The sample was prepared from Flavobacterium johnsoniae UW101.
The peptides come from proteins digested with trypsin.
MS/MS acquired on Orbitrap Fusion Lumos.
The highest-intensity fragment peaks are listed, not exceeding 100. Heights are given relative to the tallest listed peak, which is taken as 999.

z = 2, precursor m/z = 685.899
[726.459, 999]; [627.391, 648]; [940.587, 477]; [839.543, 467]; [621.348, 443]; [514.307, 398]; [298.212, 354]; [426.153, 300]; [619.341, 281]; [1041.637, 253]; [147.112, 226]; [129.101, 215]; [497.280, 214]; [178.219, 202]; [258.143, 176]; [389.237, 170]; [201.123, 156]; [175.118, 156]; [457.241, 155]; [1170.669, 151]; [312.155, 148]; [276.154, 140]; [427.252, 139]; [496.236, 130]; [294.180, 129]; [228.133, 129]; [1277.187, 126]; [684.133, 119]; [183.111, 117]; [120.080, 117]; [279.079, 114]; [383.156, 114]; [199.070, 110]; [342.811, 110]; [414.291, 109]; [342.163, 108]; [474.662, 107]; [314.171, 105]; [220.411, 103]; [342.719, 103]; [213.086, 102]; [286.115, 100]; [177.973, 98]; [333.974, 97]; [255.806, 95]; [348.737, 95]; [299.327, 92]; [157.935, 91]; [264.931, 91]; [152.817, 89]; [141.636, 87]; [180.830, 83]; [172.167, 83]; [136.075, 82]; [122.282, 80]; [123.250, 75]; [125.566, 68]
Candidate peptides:
1. LSETTIVLPNKR (prob. 99%)
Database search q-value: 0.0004
Protein match: PD-(D/E)XK endonuclease-like domain-containing protein (Fjoh_0696, A5FM38)
Location: 22-33
Organism: Flavobacterium johnsoniae
Precursor neutral mass: 1369.783 Da
Stretches of unproven order: L1-S2, P9-K11
Peak annotations: y1 175.12, b2-H2O 183.11, b2 201.12, b3-H2O 312.16, y4-NH3 497.28, y4 514.31, y5 627.39, y6 726.46, y7 839.54, y8 940.59, y9 1041.64, y10 1170.67